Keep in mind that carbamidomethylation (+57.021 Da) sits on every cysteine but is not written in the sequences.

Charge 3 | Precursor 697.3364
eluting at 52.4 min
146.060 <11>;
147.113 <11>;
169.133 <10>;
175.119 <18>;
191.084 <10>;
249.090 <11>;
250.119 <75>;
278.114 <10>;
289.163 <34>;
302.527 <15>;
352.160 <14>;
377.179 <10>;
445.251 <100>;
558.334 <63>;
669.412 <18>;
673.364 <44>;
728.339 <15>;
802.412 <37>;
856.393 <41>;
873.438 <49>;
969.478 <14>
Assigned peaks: 175.12 = y1 | 289.16 = y3 | 445.25 = y5 | 558.33 = y6 | 673.36 = y7 | 802.41 = y8 | 873.44 = y9 | 278.11 = b2 | 377.18 = b3 | 728.34 = b6 | 856.39 = b7 | 969.48 = b8 | 250.12 = a2 | 249.09 = internal TM[+15.9949] | 352.16 = internal VDH
Best candidate: NYVDHVQITM[+15.9949]AEDIGVGGR
Confidence in the match: 99%
Molecular formula: C88H140N26O31S
Calculated monoisotopic mass: 2088.9899 Da
Mass error: -1.2 ppm
Share of listed intensity explained: 88%
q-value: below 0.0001
Neutral mass: 2088.987 Da

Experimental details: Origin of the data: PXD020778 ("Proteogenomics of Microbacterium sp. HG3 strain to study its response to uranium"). Source organism: Microbacterium sp. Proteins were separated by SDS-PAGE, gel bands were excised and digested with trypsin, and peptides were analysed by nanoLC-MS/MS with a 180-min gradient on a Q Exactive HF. Conditions of this sample: strain: HG3. Proteins were digested with trypsin. The data come from Q Exactive HF.